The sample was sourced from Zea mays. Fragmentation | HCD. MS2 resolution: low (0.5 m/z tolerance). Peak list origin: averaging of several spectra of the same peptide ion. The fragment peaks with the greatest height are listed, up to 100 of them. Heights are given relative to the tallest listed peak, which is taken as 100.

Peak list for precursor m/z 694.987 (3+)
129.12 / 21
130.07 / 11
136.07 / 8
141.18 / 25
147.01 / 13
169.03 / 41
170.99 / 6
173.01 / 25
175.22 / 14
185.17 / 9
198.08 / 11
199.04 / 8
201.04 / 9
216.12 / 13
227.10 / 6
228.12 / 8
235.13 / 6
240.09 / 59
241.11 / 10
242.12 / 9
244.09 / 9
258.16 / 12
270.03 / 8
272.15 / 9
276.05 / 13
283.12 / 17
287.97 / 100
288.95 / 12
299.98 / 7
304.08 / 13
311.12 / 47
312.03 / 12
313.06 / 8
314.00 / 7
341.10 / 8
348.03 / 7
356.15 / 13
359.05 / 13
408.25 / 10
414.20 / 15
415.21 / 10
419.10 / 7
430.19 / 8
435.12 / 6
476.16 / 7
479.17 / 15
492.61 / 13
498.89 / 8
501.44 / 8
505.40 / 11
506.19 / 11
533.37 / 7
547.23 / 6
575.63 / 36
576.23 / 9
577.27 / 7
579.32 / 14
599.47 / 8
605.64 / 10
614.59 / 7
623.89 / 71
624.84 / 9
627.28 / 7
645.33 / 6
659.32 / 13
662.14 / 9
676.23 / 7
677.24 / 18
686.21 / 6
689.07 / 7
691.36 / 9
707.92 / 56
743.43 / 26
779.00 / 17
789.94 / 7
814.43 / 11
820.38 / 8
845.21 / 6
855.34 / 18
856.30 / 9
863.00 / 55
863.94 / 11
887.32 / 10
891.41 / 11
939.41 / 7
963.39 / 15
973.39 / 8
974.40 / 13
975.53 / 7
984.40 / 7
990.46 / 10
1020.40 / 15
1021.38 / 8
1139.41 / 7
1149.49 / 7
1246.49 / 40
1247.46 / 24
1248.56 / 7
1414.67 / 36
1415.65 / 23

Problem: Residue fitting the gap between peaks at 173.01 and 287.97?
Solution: Subtraction gives 114.96, which matches the residue mass of aspartate (D) (115.03).

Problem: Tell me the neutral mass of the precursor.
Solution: 2081.939 Da, where the mass equals 3 times (m/z − 1.00728).

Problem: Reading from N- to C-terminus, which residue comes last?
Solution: Lysine, i.e. K.

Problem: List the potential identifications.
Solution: DGDAPAAAPAPEEAESKAEEK [0.99]

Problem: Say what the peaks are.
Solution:
147.01	y1
173.01	b2
270.03	b3-H2O
276.05	y2
287.97	b3
359.05	b4
419.10	b10^2
476.16	y4
575.63	y10^2 or y17^3
623.89	y11^2
659.32	y12^2
689.07	precursor-H2O^3
691.36	y6
707.92	y13^2
743.43	y14^2
779.00	y15^2
814.43	y16^2
820.38	y7
863.00	y17^2
891.41	y8
984.40	y20^2
1020.40	y9
1021.38	y9+i
1149.49	y10
1246.49	y11
1247.46	y11+i
1414.67	y13
1415.65	y13+i

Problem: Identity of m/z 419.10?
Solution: Ion: b10^2. m/z: 419.10. Corresponds to the first 10 residues (DGDAPAAAPA), charge 2+.